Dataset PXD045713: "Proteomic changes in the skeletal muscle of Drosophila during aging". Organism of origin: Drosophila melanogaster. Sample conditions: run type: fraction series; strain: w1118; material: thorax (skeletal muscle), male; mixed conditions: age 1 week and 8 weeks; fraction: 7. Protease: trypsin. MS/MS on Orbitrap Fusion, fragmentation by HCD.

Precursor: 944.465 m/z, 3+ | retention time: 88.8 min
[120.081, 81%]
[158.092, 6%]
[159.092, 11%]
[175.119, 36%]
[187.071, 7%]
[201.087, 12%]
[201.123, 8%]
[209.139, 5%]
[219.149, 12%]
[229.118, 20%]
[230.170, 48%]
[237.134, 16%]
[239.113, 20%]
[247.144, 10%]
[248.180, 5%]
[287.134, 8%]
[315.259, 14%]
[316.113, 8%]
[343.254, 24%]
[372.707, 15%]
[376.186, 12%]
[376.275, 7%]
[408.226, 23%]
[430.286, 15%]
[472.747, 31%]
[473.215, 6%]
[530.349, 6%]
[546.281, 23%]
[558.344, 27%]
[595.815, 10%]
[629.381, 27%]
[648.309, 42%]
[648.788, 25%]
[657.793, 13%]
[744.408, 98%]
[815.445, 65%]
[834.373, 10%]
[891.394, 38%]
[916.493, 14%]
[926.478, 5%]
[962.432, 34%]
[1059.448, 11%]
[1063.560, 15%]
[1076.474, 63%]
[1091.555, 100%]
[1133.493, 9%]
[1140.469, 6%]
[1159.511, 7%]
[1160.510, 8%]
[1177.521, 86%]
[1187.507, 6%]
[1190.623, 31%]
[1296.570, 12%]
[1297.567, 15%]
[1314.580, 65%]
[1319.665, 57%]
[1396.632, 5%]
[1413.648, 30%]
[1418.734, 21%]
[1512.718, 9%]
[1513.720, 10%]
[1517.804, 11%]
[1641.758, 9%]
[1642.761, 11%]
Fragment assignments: 120.081 = immonium F, 158.092 = y1-17, 159.092 = immonium W, 175.119 = y1, 187.071 = int(AD), 201.087 = int(AE), 201.123 = int(VE-28), 209.139 = int(VH-28), 219.149 = int(FV-28), 229.118 = int(VE), 230.170 = intact tag, 237.134 = int(VH), 239.113 = int(HT), 247.144 = int(FV), 287.134 = y2-17, 315.259 = a1, 316.113 = int(DAE), 343.254 = b1, 376.186 = int(EFV), 430.286 = b2, 473.215 = y3-17, 530.349 = a3, 558.344 = b3, 629.381 = b4, 648.309 = y5, 648.788 = y12-18^2+, 657.793 = y12^2+, 744.408 = b5, 815.445 = b6, 834.373 = y7, 891.394 = y8, 926.478 = b7-18, 962.432 = y9, 1059.448 = y10-17, 1063.560 = a8, 1076.474 = y10, 1091.555 = b8, 1159.511 = y11-18, 1160.510 = y11-18 13C, 1177.521 = y11, 1190.623 = b9, 1296.570 = y12-18, 1297.567 = y12-18 13C, 1314.580 = y12, 1319.665 = b10, 1396.632 = y13-17, 1413.648 = y13, 1418.734 = b11, 1512.718 = y14, 1513.720 = y14 13C, 1517.804 = b12, 1641.758 = y15, 1642.761 = y15 13C
Leading candidate: (tmt)-LSQADAEFVEVVHTNAGGEGTWER
Probability correct: 0.99
Next best: none in contention
Modified residues: a TMT 6/10/11-plex tag on the N-terminus; Formula: C120[13C]4H188N33[15N]O42; Monoisotopic mass: 2830.3725 Da; Share of listed intensity explained: 90%; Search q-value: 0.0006; Measured neutral mass: 2830.373 Da; Order taken from the database: E7-F8, G18-E19, G20-E23